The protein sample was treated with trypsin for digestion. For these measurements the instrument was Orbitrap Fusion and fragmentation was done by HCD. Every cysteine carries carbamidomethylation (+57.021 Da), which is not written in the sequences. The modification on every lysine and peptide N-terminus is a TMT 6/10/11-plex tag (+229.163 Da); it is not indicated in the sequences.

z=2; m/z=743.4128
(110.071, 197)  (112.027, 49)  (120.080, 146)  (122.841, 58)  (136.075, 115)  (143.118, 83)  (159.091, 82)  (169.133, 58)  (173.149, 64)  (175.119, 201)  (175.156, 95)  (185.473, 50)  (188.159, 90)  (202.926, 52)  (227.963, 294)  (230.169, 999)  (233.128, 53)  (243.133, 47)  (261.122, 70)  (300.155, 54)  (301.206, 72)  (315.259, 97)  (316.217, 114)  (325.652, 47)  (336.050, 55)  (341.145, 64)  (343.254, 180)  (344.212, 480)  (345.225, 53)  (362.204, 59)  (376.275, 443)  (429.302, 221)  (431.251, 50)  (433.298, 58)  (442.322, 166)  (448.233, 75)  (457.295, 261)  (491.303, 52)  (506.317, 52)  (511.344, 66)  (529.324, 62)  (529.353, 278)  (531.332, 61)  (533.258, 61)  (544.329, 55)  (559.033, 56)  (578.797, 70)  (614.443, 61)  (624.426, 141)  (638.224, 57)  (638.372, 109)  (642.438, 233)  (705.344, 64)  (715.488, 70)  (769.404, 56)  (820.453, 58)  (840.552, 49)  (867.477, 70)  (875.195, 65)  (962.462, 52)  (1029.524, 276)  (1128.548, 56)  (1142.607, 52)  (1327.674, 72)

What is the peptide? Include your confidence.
{"NLPYMFDK": "99%"}

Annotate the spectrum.
| m/z | ion |
|---|---|
| 376.28 | y_1+ |
| 491.30 | y_2+ |
| 638.37 | y_3+ |
| 769.40 | y_4+ |
| 1029.52 | y_6+ |
| 1142.61 | y_7+ |
| 344.21 | b_1+ |
| 457.30 | b_2+ |
| 316.22 | a_1+ |
| 429.30 | a_2+ |
| 120.08 | imm. F |
| 136.08 | imm. Y |
| 230.17 | whole tag |

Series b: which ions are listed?
b1 and b2.

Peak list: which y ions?
y1, y2, y3, y4, y6 and y7.

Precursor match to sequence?
The mass error is +0.5 ppm, as the calculated m/z is 743.4124.

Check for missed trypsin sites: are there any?
No.